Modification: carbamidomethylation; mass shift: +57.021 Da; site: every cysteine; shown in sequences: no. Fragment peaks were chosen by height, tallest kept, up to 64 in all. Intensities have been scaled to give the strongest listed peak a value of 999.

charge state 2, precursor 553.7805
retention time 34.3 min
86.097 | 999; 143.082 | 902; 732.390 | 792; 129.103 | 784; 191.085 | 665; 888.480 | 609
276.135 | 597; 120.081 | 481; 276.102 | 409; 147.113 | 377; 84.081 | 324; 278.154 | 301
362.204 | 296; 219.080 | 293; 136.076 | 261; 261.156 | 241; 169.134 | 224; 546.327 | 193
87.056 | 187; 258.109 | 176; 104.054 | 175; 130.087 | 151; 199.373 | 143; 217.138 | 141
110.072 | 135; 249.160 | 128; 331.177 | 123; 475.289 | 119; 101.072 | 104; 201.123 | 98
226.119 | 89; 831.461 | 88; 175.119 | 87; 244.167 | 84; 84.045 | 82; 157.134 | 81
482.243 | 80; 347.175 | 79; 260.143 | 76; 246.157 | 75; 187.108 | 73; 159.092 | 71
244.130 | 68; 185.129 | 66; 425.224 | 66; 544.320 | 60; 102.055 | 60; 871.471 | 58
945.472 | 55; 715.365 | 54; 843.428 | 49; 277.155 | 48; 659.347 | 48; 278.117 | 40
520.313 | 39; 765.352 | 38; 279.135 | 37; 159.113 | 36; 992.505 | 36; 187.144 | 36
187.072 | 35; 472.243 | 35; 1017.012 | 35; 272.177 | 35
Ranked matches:
#1 SMGVGEALTNK 0.99
Elemental formula: C45H79N13O17S
Theoretical neutral mass: 1105.5438 Da
Precursor mass error: +2.4 ppm
Matched intensity: 59%
Cleavages seen: 8 of 10
Precursor neutral mass: 1105.546 Da
Termini: one end was not made by the enzyme
Order not shown by the fragments: S1-M2, G5-E6
Assignments: {"immonium E-H2O": 84.045, "immonium K-NH3": 84.081, "immonium L/I": 86.097, "immonium N": 87.056, "immonium E": 102.055, "immonium M": 104.054, "y1-H2O": 129.103, "y1-NH3": 130.087, "y1": 147.113, "int(AL-CO)": 157.134, "int(AL)": 185.129, "int(GE)": 187.072, "a2": 191.085, "b2": 219.080, "y2-NH3": 244.130, "int(GEA)": 258.109, "y2": 261.156, "b3": 276.102, "y3": 362.204, "y4": 475.289, "y5": 546.327, "y7-NH3": 715.365, "y7": 732.390, "y8": 831.461, "y9": 888.480}

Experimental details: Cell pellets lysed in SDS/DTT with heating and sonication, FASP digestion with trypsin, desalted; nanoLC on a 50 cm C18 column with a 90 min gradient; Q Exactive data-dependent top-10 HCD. The sample: organism: Treponema phagedenis; material: cell pellet. The digesting enzyme was trypsin. The measurements were made on Q Exactive.